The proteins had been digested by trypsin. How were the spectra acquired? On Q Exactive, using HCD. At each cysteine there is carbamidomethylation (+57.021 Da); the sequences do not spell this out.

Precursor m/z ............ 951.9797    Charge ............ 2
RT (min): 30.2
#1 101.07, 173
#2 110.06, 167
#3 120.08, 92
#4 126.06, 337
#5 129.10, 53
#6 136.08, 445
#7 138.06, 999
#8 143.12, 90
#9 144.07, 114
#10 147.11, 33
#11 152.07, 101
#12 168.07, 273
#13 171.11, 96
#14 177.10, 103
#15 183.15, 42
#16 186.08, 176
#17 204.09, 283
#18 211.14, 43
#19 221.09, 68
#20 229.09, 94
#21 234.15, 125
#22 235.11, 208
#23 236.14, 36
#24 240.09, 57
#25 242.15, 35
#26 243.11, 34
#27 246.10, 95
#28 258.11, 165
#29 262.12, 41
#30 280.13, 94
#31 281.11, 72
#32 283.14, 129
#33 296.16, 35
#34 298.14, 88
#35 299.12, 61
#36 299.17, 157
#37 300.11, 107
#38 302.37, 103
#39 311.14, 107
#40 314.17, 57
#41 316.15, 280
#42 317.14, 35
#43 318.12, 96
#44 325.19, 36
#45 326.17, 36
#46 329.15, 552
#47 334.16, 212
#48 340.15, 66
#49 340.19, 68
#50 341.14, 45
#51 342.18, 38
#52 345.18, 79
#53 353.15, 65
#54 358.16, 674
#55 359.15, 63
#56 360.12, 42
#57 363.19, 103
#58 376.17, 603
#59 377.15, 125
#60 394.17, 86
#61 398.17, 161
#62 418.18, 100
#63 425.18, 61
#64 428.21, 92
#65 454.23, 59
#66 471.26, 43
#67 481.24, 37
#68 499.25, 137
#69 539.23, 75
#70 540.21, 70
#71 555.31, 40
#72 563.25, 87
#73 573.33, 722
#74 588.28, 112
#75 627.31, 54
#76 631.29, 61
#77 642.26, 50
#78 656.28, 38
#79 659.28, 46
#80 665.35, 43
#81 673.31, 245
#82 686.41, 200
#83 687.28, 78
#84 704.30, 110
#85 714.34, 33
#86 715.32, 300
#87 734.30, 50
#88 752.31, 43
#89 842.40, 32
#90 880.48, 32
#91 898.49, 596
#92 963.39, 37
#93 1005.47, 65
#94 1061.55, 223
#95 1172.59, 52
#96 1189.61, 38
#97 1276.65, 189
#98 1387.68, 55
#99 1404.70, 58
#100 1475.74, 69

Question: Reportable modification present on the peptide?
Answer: Nope.

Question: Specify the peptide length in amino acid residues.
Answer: The peptide has 17 residues.

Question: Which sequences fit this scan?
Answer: GLQEAQSQYPDLPIESK [confident]

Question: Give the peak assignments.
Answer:
| m/z | ion |
|---|---|
| 573.33 | y5+ |
| 898.49 | y8+ |
| 136.08 | imm Y |
| 1061.55 | y9+ |
| 686.41 | y6+ |
| 1276.65 | y11+ |
| 101.07 | imm Q |
| 299.17 | b3+ |
| 499.25 | b5+ |
| 234.15 | y2+ |
| 363.19 | y3+ |
| 171.11 | b2+ |
| 428.21 | b4+ |
| 143.12 | a2+ |
| 345.18 | y3-H2O+ |
| 1475.74 | y13+ |
| 340.19 | int. PIE |
| 1005.47 | b9+ |
| 1404.70 | y12+ |
| 1387.68 | y12-NH3+ |
| 627.31 | b6+ |
| 129.10 | y1-H2O+ |
| 1172.59 | y10-NH3+ |
| 471.26 | a5+ |
| 665.35 | int. PDLPIE |
| 555.31 | y5-H2O+ |
| 1189.61 | y10+ |
| 481.24 | b5-H2O+ |
| 326.17 | int. PDL |
| 714.34 | b7+ |
| 147.11 | y1+ |
| 842.40 | b8+ |
| 880.48 | y8-H2O+ |